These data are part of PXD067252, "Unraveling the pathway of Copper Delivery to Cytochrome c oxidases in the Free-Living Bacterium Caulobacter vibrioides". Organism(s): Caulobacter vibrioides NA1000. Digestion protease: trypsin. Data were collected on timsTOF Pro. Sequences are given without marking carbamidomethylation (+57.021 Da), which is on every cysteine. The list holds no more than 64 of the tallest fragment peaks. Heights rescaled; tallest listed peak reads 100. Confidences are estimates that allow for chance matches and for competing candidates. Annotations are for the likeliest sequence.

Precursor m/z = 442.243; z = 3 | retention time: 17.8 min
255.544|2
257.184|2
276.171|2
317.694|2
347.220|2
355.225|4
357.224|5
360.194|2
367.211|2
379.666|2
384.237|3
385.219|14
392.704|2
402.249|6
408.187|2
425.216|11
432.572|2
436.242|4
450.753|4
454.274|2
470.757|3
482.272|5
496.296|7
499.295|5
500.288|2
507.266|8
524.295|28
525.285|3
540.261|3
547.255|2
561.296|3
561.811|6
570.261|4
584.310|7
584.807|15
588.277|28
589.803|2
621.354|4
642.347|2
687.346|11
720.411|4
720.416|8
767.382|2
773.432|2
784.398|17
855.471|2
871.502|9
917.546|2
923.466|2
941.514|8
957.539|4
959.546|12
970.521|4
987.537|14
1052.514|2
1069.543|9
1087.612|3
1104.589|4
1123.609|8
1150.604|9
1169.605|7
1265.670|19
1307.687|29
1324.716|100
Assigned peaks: y3 (425.216); y4 (588.277); y5 (687.346); y6 (784.398); y6++ (392.704); y7++ (470.757); y8 (1069.543); y9++ (584.807); b3 (385.219); b7++ (450.753); b8 (987.537); b9 (1150.604); y3-NH3 (408.187); y7-NH3 (923.466); y8-NH3 (1052.514); b3-H2O (367.211); b4-NH3 (524.295); b6-NH3 (720.416); a3 (357.224); a8 (959.546); precursor-H2O+++ (436.242); precursor (1324.716); internal-PVY (360.194); internal-VERP (482.272)
Candidate sequences:
1. RVERPVYSYR | 99%
Modified residues: none
Chemical formula: C59H93N19O16
Matched intensity: 62%
Bond coverage: 9 of 9
Species: Caulobacter vibrioides
Neutral mass: 1323.707 Da
Residues whose order the peaks leave open: none